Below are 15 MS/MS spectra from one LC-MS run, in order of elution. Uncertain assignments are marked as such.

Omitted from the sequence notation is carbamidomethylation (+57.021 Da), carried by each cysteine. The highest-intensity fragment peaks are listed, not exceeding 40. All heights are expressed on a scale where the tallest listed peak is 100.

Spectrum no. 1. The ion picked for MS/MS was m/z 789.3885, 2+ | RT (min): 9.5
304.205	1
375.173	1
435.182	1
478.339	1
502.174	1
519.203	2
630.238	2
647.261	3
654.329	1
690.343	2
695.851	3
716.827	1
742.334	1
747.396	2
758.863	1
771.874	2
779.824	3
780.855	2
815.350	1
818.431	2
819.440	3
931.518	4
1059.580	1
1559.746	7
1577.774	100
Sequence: unassigned

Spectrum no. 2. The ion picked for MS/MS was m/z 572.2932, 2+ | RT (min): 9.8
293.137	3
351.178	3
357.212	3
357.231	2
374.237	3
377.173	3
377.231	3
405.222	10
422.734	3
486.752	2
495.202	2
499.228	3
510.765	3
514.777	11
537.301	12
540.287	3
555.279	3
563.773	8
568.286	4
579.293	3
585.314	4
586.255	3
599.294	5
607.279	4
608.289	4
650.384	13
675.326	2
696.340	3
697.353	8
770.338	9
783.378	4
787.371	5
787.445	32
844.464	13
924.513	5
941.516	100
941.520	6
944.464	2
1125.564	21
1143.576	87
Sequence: unassigned

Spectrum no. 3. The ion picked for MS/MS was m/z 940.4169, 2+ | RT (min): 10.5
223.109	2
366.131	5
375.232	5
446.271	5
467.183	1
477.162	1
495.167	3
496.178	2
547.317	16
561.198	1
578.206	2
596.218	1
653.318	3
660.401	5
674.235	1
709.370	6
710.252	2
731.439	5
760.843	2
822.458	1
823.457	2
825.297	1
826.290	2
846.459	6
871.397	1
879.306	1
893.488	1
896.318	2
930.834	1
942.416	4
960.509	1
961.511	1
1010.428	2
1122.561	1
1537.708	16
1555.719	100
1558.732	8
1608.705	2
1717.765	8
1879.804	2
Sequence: no peptide assigned

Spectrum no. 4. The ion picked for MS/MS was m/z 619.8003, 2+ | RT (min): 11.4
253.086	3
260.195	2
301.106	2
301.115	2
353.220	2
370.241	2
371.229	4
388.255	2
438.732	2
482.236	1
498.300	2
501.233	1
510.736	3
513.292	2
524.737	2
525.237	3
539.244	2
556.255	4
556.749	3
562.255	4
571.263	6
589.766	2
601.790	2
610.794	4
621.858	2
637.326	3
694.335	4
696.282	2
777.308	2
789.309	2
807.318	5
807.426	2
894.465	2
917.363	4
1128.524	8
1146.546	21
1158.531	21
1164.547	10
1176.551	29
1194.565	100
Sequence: unidentified

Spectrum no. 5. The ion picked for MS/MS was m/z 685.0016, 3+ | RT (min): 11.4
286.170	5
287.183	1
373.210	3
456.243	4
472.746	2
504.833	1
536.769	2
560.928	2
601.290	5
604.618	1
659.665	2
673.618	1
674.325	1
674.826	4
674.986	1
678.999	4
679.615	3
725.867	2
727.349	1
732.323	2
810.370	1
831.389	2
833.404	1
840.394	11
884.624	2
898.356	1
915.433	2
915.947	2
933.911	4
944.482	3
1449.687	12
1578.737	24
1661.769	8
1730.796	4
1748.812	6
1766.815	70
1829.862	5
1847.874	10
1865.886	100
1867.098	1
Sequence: unidentified

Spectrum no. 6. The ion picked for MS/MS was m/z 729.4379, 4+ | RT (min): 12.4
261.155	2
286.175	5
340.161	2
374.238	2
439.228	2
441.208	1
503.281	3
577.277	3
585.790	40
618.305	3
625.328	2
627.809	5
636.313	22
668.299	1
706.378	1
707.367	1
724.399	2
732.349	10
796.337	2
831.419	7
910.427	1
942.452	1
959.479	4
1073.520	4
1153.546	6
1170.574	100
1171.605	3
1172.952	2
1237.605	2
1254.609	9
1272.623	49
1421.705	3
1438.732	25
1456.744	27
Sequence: no confident match

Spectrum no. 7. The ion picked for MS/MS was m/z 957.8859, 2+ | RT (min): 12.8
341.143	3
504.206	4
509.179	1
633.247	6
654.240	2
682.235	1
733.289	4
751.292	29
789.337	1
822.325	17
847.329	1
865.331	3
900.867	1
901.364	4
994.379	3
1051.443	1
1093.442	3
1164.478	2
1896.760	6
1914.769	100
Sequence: unidentified

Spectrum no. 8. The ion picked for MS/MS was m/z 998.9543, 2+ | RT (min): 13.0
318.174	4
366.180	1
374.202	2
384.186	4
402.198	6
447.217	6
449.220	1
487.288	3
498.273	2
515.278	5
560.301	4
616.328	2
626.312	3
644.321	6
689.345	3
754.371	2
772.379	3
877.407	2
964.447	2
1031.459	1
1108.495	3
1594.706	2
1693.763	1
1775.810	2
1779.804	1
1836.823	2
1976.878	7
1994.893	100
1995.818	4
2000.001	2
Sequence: no peptide assigned
Several fragments fit a peptide of similar m/z: SAGSVIEQDGSSGMEIENGK (2+, m/z 997.95): 402.198 = b5, 447.217 = y4, 560.301 = y5, 644.321 = b7, 689.345 = y6, 772.379 = b8, 877.407 = y8, 964.447 = y9, 1031.459 = b11, 1108.495 = y11, 1779.804 = y17, 1836.823 = y18

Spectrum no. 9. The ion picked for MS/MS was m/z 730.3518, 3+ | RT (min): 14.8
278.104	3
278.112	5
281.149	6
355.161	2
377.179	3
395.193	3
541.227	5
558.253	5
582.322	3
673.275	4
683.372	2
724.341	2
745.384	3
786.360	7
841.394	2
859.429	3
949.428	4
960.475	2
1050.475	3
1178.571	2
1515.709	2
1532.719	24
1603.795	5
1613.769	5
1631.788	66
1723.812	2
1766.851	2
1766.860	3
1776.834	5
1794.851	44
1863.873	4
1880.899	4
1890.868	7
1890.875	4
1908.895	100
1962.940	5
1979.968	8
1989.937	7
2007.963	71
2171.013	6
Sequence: none found

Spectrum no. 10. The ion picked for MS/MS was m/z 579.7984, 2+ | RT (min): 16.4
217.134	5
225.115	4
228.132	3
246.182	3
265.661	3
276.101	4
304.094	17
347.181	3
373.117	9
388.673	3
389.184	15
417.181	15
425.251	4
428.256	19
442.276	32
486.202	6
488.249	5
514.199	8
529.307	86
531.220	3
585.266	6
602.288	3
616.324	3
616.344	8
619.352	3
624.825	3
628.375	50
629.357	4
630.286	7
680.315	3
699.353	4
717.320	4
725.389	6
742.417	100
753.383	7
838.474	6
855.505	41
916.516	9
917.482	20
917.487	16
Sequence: none found

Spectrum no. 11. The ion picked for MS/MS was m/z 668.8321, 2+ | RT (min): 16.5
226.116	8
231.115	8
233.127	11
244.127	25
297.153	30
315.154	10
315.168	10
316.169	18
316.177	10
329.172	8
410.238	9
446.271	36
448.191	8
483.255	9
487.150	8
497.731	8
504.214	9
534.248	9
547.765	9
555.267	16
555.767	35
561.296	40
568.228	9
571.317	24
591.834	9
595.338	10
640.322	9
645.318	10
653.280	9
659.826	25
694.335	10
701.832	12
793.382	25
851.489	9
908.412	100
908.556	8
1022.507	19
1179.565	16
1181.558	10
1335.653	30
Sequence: unknown

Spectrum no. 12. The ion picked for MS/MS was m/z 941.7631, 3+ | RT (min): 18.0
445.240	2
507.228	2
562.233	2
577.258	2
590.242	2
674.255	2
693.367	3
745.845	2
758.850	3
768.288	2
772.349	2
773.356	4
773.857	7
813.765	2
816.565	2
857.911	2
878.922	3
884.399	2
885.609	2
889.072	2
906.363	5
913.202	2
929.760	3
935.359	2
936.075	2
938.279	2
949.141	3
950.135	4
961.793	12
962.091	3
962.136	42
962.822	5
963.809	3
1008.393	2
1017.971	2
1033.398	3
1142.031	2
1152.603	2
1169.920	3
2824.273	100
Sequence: not identified

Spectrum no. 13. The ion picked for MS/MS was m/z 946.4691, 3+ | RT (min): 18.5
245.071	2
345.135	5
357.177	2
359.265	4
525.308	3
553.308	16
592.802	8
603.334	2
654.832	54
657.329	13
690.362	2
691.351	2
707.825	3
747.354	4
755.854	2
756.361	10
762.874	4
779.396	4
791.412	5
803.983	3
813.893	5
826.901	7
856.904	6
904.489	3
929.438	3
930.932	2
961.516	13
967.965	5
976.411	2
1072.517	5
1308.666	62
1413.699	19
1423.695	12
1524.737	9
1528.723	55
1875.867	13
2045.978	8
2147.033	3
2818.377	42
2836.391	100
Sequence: LNVGAYEVPEQITEDFNLMVNNSIK
ID confidence: weak, 50%
Alternatives: other - weak, 50%
Peaks accounted for: 747.354 = b7, 762.874 = y13++, 1072.517 = b10, 1423.695 = y12, 1524.737 = y13, 2147.033 = b19-NH3

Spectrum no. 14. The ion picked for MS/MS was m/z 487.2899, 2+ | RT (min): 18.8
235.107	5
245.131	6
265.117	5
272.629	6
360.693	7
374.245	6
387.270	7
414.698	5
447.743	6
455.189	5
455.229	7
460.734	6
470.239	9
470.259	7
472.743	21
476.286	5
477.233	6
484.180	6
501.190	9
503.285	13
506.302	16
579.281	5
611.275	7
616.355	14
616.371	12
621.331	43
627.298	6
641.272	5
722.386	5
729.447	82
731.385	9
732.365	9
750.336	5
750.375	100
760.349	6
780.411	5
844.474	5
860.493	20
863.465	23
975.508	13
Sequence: IMLLEGGLK
ID confidence: strong, 95%
Calculated monoisotopic mass: 972.5678 Da; Species: Saccharomyces cerevisiae; Order taken from the database: G6-K9
Peaks accounted for: 245.131 = b2, 374.245 = y4, 503.285 = y5, 616.371 = y6, 729.447 = y7, 860.493 = y8

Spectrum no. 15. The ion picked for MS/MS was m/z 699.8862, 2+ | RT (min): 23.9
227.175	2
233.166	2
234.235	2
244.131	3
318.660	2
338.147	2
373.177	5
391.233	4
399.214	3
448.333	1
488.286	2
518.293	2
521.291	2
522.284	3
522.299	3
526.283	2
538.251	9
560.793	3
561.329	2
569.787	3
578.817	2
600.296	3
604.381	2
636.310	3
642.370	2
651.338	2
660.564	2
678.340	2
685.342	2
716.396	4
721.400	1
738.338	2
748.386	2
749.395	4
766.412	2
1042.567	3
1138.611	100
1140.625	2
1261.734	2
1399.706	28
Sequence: not identified

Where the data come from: The origin of the sample is Saccharomyces cerevisiae. Sample details: strain: BY4741; material: isolated vacuoles; genotype: vps35 deletion; time: stationary phase. The protein sample was treated with trypsin for digestion. Acquired on timsTOF Pro.